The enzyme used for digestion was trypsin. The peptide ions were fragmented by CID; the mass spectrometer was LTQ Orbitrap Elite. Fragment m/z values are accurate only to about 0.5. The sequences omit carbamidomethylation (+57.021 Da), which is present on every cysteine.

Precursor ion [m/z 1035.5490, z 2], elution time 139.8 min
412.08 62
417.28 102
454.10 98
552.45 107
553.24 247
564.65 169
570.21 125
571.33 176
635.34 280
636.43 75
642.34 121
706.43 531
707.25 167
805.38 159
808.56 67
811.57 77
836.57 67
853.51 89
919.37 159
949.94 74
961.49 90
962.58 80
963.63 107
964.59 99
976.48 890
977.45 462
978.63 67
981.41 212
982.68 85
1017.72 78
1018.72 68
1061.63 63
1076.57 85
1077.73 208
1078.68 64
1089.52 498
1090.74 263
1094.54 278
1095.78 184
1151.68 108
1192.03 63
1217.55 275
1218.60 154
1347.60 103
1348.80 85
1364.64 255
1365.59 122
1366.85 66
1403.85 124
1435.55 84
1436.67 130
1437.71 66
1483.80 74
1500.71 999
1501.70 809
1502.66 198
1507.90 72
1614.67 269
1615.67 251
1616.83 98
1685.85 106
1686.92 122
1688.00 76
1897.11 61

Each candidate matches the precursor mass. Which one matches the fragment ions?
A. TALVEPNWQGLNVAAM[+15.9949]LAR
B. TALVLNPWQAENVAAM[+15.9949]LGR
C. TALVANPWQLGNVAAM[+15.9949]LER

Best fit: C
Count the b and y ions that match: 2 for A, 6 for B and 21 for C.

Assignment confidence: 99%
Peaks accounted for:
417.28 → y3
553.24 → b6-NH3
570.21 → b6
635.34 → y5
636.43 → y5 iso1
706.43 → y6
707.25 → y6 iso1
805.38 → y7
836.57 → b8-NH3
853.51 → b8
919.37 → y8
949.94 → y17++
976.48 → y9
977.45 → y9 iso1
981.41 → b9
1076.57 → b10-H2O
1089.52 → y10
1094.54 → b10
1151.68 → b11
1217.55 → y11
1218.60 → y11 iso1
1347.60 → b13-NH3
1348.80 → b13-NH3 iso1
1364.64 → b13
1365.59 → b13 iso1
1403.85 → y12
1483.80 → y13-NH3
1500.71 → y13
1501.70 → y13 iso1
1614.67 → y14
1615.67 → y14 iso1
1685.85 → y15
1686.92 → y15 iso1